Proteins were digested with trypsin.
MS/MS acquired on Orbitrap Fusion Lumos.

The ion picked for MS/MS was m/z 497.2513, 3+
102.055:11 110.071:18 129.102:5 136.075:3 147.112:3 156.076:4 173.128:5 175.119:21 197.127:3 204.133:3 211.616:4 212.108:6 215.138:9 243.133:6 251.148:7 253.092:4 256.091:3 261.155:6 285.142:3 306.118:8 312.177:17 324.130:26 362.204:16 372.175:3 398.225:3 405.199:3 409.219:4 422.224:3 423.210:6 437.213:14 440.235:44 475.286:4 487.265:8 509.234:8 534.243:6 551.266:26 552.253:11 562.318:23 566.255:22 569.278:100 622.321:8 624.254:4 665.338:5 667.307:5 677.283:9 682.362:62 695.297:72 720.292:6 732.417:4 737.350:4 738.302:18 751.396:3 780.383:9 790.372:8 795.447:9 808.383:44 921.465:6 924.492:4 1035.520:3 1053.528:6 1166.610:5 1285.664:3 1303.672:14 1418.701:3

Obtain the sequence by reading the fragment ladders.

Charge 3+ and m/z 497.2513 put the neutral mass of the precursor at 1488.732 Da.

y series, C-terminal end first, starting from the mass of water plus a proton (19.018):
y1 175.119: +156.101 = R
y2 312.177: +137.058 = H
y3 440.235: +128.058 = Q
y4 569.278: +129.043 = E
y5 682.362: +113.084 = L/I
y6 795.447: +113.085 = L/I
y7 924.492: +129.045 = E
y8 1053.528: +129.036 = E
y9 1166.610: +113.082 = L/I
y10 1303.672: +137.062 = H
y11 1418.701: +115.029 = D
Whole peptide (MH+) minus the last y ion: 71.04 = A

b ions: N-terminus first, starting mass one proton (1.007):
b? 324.130: +323.123 = tentatively H + W, order unknown
b? 437.213: +113.083 = L/I
b? 566.255: +129.042 = E
b? 695.297: +129.042 = E
b? 808.383: +113.086 = L/I
b? 921.465: +113.082 = L/I

matched_peptide = ADHLEELLEQHR; calculated_mass = 1488.732 Da. The mass differences alone cannot distinguish L from I.

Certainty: confident, 99%
Ion assignments: 175.119 -> y1 | 312.177 -> y2 | 440.235 -> y3 | 569.278 -> y4 | 285.142 -> y4++ | 682.362 -> y5 | 795.447 -> y6 | 398.225 -> y6++ | 924.492 -> y7 | 1053.528 -> y8 | 1166.610 -> y9 | 1303.672 -> y10 | 1418.701 -> y11 | 324.130 -> b3 | 437.213 -> b4 | 566.255 -> b5 | 695.297 -> b6 | 808.383 -> b7 | 921.465 -> b8 | 422.224 -> y3-H2O | 423.210 -> y3-NH3 | 212.108 -> y3-NH3++ | 551.266 -> y4-H2O | 552.253 -> y4-NH3 | 665.338 -> y5-NH3 | 1035.520 -> y8-H2O | 1285.664 -> y10-H2O | 306.118 -> b3-H2O | 677.283 -> b6-H2O | 790.372 -> b7-H2O | 409.219 -> a4 | 667.307 -> a6 | 780.383 -> a7 | 215.138 -> internal LE-CO | 243.133 -> internal LE | 251.148 -> internal HL | 253.092 -> internal DH | 372.175 -> internal LEE | 509.234 -> internal HLEE | 102.055 -> imm. E | 110.071 -> imm. H